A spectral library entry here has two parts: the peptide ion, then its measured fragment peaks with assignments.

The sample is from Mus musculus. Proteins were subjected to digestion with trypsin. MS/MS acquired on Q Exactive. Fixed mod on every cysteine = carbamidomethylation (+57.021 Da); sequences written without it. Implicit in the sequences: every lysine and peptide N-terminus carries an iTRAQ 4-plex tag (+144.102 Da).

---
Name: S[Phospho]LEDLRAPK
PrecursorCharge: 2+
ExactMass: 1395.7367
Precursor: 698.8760
mz: [100.080, 101.071, 101.088, 102.055, 110.072, 112.087, 120.081, 136.076, 145.109, 145.114, 155.082, 171.077, 175.119, 185.092, 199.072, 214.131, 225.043, 235.074, 239.095, 253.167, 282.108, 291.214, 299.061, 327.213, 329.684, 346.107, 364.749, 368.740, 380.207, 388.267, 394.207, 422.262, 453.744, 456.258, 459.305, 467.738, 513.785, 532.259, 532.766, 571.282, 584.385, 596.837, 612.360, 617.299, 636.392, 641.332, 641.376, 649.388, 649.887, 658.361, 658.894, 711.466, 728.490, 759.407, 770.384, 787.409, 843.519, 906.481, 912.465, 934.476, 1086.646, 1154.665, 1182.656, 1183.665]
int: [104, 35, 48, 74, 115, 33, 184, 41, 154, 78, 33, 36, 139, 36, 42, 39, 82, 76, 88, 31, 131, 176, 41, 35, 169, 127, 183, 35, 71, 306, 90, 38, 40, 49, 107, 33, 74, 29, 33, 211, 30, 46, 43, 80, 35, 30, 38, 95, 1000, 147, 92, 88, 608, 40, 29, 90, 71, 37, 31, 31, 29, 321, 127, 309]
assignment: [null, null, null, "E immonium", null, "R-NH3 immonium", null, null, "tag ion", null, null, null, null, null, null, null, null, null, null, null, null, "y1", null, "b2-H3PO4", null, null, "y5²⁺", null, null, "y2", null, "y6²⁺", null, "b3-H3PO4", "y3", null, null, null, null, "b4-H3PO4", null, null, null, null, null, null, null, null, "precursor-H3PO4²⁺", null, null, "y5-NH3", "y5", null, null, null, "y6", null, null, null, null, null, null, null]
Conf.: 0.99

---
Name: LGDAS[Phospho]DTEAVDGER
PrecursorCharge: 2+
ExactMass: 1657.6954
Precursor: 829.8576
mz: [102.055, 110.072, 111.117, 112.087, 119.049, 136.076, 145.109, 145.114, 158.093, 169.120, 175.119, 187.072, 230.197, 239.162, 244.177, 258.193, 274.151, 291.215, 302.135, 315.215, 323.110, 326.145, 332.241, 344.156, 358.259, 361.183, 429.242, 430.243, 441.173, 453.259, 459.184, 471.266, 476.210, 489.278, 501.279, 557.221, 570.299, 575.279, 643.836, 645.331, 646.315, 685.329, 701.350, 768.358, 771.858, 775.356, 780.415, 780.859, 786.374, 789.868, 870.612, 876.405, 915.414, 986.453, 991.429, 1025.557, 1060.452, 1131.491, 1149.508, 1200.552, 1246.528, 1303.541, 1398.607, 1416.620]
int: [45, 50, 22, 66, 20, 20, 322, 130, 114, 59, 489, 18, 89, 72, 48, 98, 21, 21, 25, 62, 19, 85, 29, 45, 19, 1000, 16, 603, 46, 19, 74, 17, 74, 16, 74, 20, 27, 25, 29, 18, 133, 116, 16, 17, 43, 19, 87, 109, 21, 18, 16, 230, 56, 59, 43, 20, 57, 249, 18, 23, 39, 158, 29, 155]
assignment: ["E immonium", null, null, "R-NH3 immonium", null, null, "tag ion", null, "y1-NH3", null, "y1", "int(DA)", "a1", null, null, "b1", null, null, "int(TEA)", "b2", null, null, null, "y3-NH3", null, "y3", null, "b3", null, null, "y4-NH3", null, "y4", null, "b4", null, "b5-H3PO4", "y5", null, null, "y6", "b6-H3PO4", null, null, null, "y7", null, "precursor-H3PO4²⁺", "b7-H3PO4", null, null, "y8", "b8-H3PO4", "b9-H3PO4", "y9", null, "y10-H3PO4", "y11-H3PO4", null, "b11-H3PO4", "y12-H3PO4", "y13-H3PO4", null, null]
Conf.: 0.99